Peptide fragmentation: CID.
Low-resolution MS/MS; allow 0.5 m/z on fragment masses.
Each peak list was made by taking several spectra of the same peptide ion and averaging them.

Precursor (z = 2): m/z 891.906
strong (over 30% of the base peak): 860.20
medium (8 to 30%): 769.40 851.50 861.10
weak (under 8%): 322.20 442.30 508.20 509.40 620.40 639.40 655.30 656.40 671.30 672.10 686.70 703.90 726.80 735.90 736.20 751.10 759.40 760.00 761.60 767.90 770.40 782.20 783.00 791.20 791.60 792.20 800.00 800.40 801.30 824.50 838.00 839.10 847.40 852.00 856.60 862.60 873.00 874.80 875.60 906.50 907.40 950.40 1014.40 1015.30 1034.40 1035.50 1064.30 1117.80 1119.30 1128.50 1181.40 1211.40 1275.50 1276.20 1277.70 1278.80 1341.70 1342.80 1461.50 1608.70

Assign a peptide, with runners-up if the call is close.
ALQEC(cam)M(ox)QHNFSVFR [0.99]

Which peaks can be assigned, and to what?
322.20  y2
508.20  y4
509.40  y4 M+1
655.30  y5
656.40  y5 M+1
671.30  y10++
769.40  y6
770.40  y6 M+1
860.20  b7-NH3
861.10  b7-NH3 M+1
906.50  y7
907.40  y7 M+1
1014.40  b8
1015.30  b8 M+1
1034.40  y8
1035.50  y8 M+1
1275.50  b10
1608.70  b13

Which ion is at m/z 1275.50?
The identity of the m/z 1275.50 peak is b10: the first 10 residues (ALQECMQHNF), charge 1+.

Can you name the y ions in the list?
y2, y4, y5, y6, y7, y8 and y10.